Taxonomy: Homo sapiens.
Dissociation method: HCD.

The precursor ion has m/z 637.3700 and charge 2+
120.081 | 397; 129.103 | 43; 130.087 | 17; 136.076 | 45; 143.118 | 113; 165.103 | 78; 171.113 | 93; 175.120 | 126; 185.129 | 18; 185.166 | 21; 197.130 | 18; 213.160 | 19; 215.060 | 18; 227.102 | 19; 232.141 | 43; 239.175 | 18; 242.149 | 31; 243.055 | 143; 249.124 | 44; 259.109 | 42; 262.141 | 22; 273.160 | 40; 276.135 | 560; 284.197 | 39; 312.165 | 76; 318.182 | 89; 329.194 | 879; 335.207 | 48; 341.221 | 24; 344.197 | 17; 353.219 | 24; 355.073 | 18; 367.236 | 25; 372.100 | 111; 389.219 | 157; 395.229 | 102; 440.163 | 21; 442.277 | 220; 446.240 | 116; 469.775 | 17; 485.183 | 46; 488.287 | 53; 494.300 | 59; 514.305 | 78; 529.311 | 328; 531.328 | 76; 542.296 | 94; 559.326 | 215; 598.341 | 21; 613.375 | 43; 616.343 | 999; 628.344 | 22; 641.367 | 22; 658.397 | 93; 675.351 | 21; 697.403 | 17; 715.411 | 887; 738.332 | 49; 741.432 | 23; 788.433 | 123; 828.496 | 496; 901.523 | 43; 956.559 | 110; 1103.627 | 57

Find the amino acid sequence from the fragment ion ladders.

The 2+ precursor ion, m/z 637.3700, has neutral mass 1272.725 Da.

Stepping through the y ions from the C-terminus, beginning from water plus a proton (19.018):
y1 175.120: +156.102 = R
y2 232.141: +57.021 = G
y3 329.194: +97.053 = P
y4 442.277: +113.083 = L/I
y5 529.311: +87.034 = S
y6 616.343: +87.032 = S
y7 715.411: +99.068 = V
y8 828.496: +113.085 = L/I
y9 956.559: +128.063 = Q
y10 1103.627: +147.068 = F
From the final y ion to the full peptide (MH+): 170.11 = a gap that could be A + V, or G + L/I

Stepping through the b ions from the N-terminus, beginning from a proton (1.007):
b2 171.113: +170.106 = a gap that could be A + V, or G + L/I
b3 318.182: +147.069 = F
b4 446.240: +128.058 = Q
b5 559.326: +113.086 = L/I
b6 658.397: +99.071 = V

What the steps support is [170.106]FQLVSSLPGR; they leave the rest open. Any L could be I.

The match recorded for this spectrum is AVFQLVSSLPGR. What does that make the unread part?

- AV: calculated 170.106, observed 170.106
Whole peptide: calculated 1272.719 Da, measured 1272.725.

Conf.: very high
Peak annotations:
y6 616.343
y7 715.411
y3 329.194
internal FQ 276.135
y8 828.496
imm. F 120.081
y5 529.311
y4 442.277
b5 559.326
internal FQL 389.219
y1 175.120
b4 446.240
a2 143.118
y9 956.559
b5-17 542.296
b6 658.397
b2 171.113
b3 318.182
a5 531.328
y3-17 312.165
y10 1103.627
internal VFQL 488.287
y2 232.141
internal QL 242.149
internal QLV 341.221
b6-17 641.367
internal LV-28 185.166
internal LV 213.160
y9-18(2+) 469.775
y7-18 697.403